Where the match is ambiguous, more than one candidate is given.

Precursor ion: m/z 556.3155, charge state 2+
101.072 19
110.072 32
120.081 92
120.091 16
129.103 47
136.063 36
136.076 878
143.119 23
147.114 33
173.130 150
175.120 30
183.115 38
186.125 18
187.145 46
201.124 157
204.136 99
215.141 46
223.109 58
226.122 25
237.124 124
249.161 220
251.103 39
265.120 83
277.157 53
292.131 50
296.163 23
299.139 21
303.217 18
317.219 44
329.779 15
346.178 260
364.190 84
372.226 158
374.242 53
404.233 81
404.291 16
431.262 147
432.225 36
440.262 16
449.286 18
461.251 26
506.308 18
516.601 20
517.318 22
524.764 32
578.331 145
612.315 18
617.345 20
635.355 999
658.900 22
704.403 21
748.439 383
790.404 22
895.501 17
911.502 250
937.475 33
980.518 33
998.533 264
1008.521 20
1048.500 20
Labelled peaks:
* 120.081 = Imm-F
* 129.103 = y1-H2O
* 136.076 = Imm-Y
* 147.114 = y1
* 173.130 = a2
* 183.115 = b2-H2O
* 186.125 = y2-H2O
* 201.124 = b2
* 204.136 = y2
* 223.109 = internal-SY-CO
* 249.161 = internal-YI-CO
* 251.103 = internal-SY
* 277.157 = internal-YI
* 317.219 = y3
* 346.178 = b3-H2O
* 364.190 = b3
* 374.242 = y4
* 431.262 = y5
* 578.331 = y6
* 635.355 = y7
* 748.439 = y8
* 911.502 = y9
* 980.518 = y10-H2O
* 998.533 = y10
Suggested sequence: LSYIGFGGLGK (prob. 0.99)
PTMs: none
Molecular formula: C53H82N12O14
Theoretical neutral mass: 1110.6073 Da
Explained intensity: 79%
Bonds covered: 10 of 10
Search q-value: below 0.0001
Protein: 3-beta hydroxysteroid dehydrogenase (C3Y92_03595, A0A4P6HIW9)

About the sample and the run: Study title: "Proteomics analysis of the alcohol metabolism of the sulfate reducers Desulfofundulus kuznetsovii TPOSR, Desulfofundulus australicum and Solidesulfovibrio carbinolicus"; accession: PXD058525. The sample: material: cells; genotype: wild type; treatment: electron donor: methanol; dose: 20 mM; medium: sulfate basal medium with cobalt and vitamin B12; time: mid-exponential phase. Protein cleavage by trypsin. The spectra come from Orbitrap Exploris 480, and fragmentation was by HCD.